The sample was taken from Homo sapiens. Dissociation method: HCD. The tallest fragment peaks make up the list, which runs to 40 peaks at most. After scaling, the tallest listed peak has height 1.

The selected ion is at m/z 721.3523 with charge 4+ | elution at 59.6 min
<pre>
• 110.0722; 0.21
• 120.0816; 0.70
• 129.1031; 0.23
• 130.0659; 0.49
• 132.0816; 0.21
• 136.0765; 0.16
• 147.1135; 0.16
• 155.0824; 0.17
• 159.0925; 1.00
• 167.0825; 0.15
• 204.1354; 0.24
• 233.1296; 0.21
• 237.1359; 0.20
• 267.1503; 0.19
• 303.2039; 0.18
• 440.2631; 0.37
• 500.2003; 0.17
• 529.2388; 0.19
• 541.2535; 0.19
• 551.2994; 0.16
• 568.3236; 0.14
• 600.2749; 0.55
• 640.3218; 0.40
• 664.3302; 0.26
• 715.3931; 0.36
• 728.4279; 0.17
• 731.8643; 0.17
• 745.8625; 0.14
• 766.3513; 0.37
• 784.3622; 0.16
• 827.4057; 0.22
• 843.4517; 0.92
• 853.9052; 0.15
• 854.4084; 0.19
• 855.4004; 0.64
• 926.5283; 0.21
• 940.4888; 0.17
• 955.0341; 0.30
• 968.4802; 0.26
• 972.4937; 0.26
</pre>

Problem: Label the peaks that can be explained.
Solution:
| m/z | ion |
|---|---|
| 147.1135 | y1 +K |
| 204.1354 | y2 +G |
| 303.2039 | y3 +V |
| 440.2631 | y4 +H |
| 568.3236 | y5 +Q |
| 715.3931 | y6 +F |
| 843.4517 | y8 +GA |
| 972.4937 | y9 +E |
| 155.0824 | b2 +PG |
| 500.2003 | b5 +SEE |
| 664.3302 | b12 2+ |
| 745.8625 | b13 2+ +Y |
| 129.1031 | y1-H2O |
| 551.2994 | y5-NH3 |
| 853.9052 | b15-H2O 2+ |
| 854.4084 | b15-NH3 2+ |
| 237.1359 | internal HV |
| 110.0722 | immonium H |
| 120.0816 | immonium F |
| 136.0765 | immonium Y |
| 159.0925 | immonium W |

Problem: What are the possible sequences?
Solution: PGSEETQTLVREYFSWEGAFQHVGK (confidence 99%)

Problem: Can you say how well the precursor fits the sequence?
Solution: The calculated m/z comes out at 721.3491, for an error of +4.5 ppm.